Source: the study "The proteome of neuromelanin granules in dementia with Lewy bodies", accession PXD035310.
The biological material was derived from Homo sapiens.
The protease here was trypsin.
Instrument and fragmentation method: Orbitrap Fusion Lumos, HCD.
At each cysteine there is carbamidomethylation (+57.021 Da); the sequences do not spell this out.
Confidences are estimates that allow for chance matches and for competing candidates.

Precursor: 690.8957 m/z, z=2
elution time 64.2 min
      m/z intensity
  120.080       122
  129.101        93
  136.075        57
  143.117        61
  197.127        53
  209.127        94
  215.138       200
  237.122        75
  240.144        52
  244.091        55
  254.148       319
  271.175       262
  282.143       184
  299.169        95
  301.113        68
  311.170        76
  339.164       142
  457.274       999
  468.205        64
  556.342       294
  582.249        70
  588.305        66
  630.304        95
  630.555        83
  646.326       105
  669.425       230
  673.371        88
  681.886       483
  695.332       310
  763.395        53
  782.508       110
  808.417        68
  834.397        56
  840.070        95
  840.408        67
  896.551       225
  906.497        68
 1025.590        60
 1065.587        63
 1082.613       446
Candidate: unknown
Neutral mass: 1379.777 Da